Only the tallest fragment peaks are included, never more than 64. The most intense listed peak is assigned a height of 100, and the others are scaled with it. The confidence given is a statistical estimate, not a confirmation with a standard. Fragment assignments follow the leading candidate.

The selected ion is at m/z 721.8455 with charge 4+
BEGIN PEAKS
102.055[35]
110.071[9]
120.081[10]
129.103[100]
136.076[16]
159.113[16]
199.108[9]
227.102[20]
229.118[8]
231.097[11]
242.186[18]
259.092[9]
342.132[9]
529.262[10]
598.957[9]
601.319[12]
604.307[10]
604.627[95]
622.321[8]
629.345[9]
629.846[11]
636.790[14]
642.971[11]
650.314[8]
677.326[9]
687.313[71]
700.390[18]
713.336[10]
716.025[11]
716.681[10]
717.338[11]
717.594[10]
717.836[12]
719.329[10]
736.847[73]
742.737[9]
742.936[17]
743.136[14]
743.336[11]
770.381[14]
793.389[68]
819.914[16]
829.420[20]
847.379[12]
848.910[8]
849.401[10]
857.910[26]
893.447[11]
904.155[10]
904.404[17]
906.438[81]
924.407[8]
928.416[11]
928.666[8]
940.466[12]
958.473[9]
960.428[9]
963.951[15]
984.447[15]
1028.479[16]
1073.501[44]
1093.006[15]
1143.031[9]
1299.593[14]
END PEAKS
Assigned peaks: 719.329 [y5] | 847.379 [y6] | 984.447 [y7] | 636.790 [y9^2] | 687.313 [y10^2] | 736.847 [y11^2] | 793.389 [y12^2] | 529.262 [y12^3] | 857.910 [y13^2] | 906.438 [y14^2] | 604.627 [y14^3] | 963.951 [y15^2] | 642.971 [y15^3] | 1028.479 [y16^2] | 242.186 [b2] | 601.319 [b5] | 700.390 [b6] | 958.473 [b8] | 1073.501 [b9] | 1299.593 [b11] | 848.910 [y13-18^2] | 849.401 [y13-17^2] | 940.466 [b8-18] | 717.338 [precursor-18^4] | 717.594 [precursor-17^4] | 199.108 [int(PE-28)] | 227.102 [int(PE)] | 229.118 [int(EV)] | 231.097 [int(ET)] | 259.092 [int(EE)] | 342.132 [int(EDP)] | 102.055 [E immonium] | 110.071 [H immonium]
Proposed sequence: LKETEVEEDPELVTC(+57.02)KHQC(+57.02)QQQR (98%)
Modifications: carbamidomethylation on C15 and carbamidomethylation on C19
Molecular formula: C118H194N36O44S2
Precursor error: +1.3 ppm
Intensity explained: 64%
Backbone bonds with an ion: 14 of 22
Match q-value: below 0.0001
Stretches of unproven order: L1-K2, E3-E5, C15-K16, C19-R23

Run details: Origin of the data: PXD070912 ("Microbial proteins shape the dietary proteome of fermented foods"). Recorded for this sample: material: tempeh; extract: SDS lysate, S-Trap tryptic peptides. Digestion: trypsin. Tandem mass spectra were obtained on Orbitrap Exploris 480 by means of HCD fragmentation.